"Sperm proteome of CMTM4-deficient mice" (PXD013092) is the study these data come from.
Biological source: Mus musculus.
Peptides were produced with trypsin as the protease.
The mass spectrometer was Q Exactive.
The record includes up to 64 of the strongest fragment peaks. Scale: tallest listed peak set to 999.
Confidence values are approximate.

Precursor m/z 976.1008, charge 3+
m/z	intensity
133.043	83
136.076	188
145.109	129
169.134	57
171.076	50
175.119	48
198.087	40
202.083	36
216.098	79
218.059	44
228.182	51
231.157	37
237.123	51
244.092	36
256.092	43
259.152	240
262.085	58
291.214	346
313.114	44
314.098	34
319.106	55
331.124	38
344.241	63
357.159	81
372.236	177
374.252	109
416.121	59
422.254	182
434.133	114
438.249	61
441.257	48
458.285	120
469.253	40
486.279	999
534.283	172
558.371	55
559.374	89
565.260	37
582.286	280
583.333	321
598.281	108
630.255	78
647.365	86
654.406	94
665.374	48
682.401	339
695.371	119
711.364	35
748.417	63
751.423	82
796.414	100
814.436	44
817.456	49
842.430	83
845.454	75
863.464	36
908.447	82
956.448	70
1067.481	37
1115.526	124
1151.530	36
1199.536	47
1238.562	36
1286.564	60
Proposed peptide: (itraq4)-NLNPVC(cam)GTDM(ox)NTYSNEC(cam)TLC(cam)MK(itraq4)
Reliability: high
Formula: C112[13C]6H192N32[15N]2O42S5; Precursor error: +4.3 ppm; Bond coverage: 15 of 21; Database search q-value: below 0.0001; Species: Mus musculus; Measured neutral mass: 2925.281 Da
Peak labels:
mz,ion
486.279,b3
291.214,y1
682.401,b5
583.333,b4
582.286,y3
259.152,b1
136.076,imm. Y
422.254,y2
372.236,b2
145.109,whole tag
1115.526,b9
458.285,a3
695.371,y4
434.133,int C(cam)GTD
796.414,y5
654.406,a5
133.043,imm. C(cam)
842.430,b6
357.159,int PVC(cam)
216.098,int NT
630.255,int PVC(cam)GTD
956.448,y6
344.241,a2
1286.564,y9
262.085,int M(ox)N
319.106,int C(cam)GT
665.374,b5-NH3
1199.536,y8
814.436,a6
218.059,int C(cam)G
313.114,int SNE-H2O
469.253,b3-NH3
198.087,int NT-H2O
331.124,int SNE
231.157,a1
1067.481,y7-H2O
565.260,y3-NH3
244.092,int NE
202.083,int SN